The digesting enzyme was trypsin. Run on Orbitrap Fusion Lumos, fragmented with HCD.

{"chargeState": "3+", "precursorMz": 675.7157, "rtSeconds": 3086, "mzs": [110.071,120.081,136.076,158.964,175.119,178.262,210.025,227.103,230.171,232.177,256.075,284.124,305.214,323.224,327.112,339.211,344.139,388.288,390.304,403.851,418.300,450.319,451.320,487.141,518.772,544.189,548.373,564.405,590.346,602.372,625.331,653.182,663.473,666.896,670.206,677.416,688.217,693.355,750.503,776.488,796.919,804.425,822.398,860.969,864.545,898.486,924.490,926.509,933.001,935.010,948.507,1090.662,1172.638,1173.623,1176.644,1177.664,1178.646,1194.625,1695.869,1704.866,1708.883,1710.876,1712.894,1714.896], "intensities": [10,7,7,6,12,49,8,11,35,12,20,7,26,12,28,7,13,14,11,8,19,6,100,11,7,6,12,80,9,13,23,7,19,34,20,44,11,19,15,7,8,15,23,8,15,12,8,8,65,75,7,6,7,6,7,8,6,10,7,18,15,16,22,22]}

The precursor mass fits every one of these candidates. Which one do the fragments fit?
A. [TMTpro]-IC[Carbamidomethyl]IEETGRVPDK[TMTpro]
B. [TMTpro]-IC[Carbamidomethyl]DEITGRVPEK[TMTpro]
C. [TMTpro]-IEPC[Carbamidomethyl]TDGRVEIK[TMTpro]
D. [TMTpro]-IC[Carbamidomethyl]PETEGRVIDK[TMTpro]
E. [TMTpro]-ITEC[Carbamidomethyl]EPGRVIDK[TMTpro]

Option B. Matched b and y ions per candidate: 3 for A, 12 for B, 4 for C, 3 for D and 3 for E.

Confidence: confident, 99%
Peak assignments: [(305.21, "intact tag"), (339.21, "y3²⁺"), (390.30, "a1"), (418.30, "b1"), (451.32, "y1"), (602.37, "y8²⁺"), (625.33, "b8²⁺"), (666.90, "y9²⁺"), (677.42, "y3"), (693.36, "b3"), (776.49, "y4"), (804.43, "y11²⁺"), (822.40, "b4"), (1090.66, "y7")]